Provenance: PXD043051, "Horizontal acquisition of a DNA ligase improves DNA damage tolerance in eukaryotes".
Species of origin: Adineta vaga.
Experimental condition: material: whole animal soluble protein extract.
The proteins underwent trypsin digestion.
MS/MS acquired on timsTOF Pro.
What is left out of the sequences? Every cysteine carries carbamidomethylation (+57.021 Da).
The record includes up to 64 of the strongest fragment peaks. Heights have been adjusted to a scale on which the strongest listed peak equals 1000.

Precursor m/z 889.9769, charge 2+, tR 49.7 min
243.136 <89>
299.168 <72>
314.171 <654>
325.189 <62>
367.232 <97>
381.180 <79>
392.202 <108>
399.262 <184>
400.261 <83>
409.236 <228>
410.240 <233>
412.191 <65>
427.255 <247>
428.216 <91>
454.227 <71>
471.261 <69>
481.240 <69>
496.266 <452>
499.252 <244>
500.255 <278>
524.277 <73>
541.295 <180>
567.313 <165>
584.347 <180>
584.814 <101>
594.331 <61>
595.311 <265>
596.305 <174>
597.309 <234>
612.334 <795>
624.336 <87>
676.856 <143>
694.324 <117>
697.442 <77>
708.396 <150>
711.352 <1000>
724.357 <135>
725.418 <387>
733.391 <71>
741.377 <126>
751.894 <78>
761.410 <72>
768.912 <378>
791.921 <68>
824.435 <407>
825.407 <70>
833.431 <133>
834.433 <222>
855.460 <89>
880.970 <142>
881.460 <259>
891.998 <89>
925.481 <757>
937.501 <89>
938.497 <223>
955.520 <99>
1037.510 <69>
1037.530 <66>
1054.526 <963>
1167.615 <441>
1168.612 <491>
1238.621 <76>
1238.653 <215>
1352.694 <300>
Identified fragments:
| m/z | ion |
|---|---|
| 409.236 | y3 |
| 496.266 | y4 |
| 597.309 | y5 |
| 711.352 | y6 |
| 824.435 | y7 |
| 925.481 | y8 |
| 1054.526 | y9 |
| 1167.615 | y10 |
| 1238.653 | y11 |
| 1352.694 | y12 |
| 676.856 | y12^2 |
| 733.391 | y13^2 |
| 768.912 | y14^2 |
| 833.431 | y15^2 |
| 243.136 | b2 |
| 314.171 | b3 |
| 427.255 | b4 |
| 541.295 | b5 |
| 612.334 | b6 |
| 725.418 | b7 |
| 955.520 | b9 |
| 392.202 | y3-NH3 |
| 694.324 | y6-NH3 |
| 1037.510 | y9-NH3 |
| 524.277 | b5-NH3 |
| 594.331 | b6-H2O |
| 595.311 | b6-NH3 |
| 708.396 | b7-NH3 |
| 937.501 | b9-H2O |
| 938.497 | b9-NH3 |
| 399.262 | a4 |
| 880.970 | prec-H2O^2 |
| 881.460 | prec-NH3^2 |
| 428.216 | int. EAIN |
| 1168.612 | y10 13C |
Peptide: IEAINAIETINTSPHR
Confidence: firm, 99%
Precursor mass error: +3.9 ppm
Intensity explained: 76%
Bonds covered: 13 of 15
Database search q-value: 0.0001
Observed mass: 1777.939 Da